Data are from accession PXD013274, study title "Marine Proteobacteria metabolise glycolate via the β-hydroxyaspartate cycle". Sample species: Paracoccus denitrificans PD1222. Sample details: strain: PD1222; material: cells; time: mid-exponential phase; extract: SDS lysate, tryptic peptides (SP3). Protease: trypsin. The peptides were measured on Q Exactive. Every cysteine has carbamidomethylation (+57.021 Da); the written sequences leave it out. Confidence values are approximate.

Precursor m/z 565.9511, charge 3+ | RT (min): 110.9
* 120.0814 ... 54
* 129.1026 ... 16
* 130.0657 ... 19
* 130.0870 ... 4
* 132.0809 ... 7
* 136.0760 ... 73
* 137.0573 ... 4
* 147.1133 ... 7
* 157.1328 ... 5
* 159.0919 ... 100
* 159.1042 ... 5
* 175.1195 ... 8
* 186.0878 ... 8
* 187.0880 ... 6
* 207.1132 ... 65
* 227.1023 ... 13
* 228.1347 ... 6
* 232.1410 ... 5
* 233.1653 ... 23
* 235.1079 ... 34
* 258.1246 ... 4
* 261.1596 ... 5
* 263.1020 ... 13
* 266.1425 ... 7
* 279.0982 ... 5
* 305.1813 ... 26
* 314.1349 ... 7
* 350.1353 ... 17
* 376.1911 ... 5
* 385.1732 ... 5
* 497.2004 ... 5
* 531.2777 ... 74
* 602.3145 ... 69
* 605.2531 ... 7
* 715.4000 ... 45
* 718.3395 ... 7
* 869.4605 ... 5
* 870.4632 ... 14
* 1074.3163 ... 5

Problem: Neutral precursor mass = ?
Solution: 1694.831 Da [(m/z − 1.00728) × 3].

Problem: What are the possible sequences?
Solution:
  AYDFINAWLAPESAK | 99%

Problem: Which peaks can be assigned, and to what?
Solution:
147.1133,y1
305.1813,y3
531.2777,y5
266.1425,y5^2
602.3145,y6
715.4000,y7
235.1079,b2
350.1353,b3
497.2004,b4
129.1026,y1-H2O
130.0870,y1-NH3
207.1132,a2
186.0878,int NA
227.1023,int PE
228.1347,int IN
233.1653,int FI-CO
258.1246,int AW
261.1596,int FI
263.1020,int DF
279.0982,int YD
314.1349,int PES
385.1732,int APES
120.0814,immonium F
136.0760,immonium Y
159.0919,immonium W

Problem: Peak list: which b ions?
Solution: b2, b3 and b4.

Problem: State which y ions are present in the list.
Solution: y1, y3, y5, y6 and y7.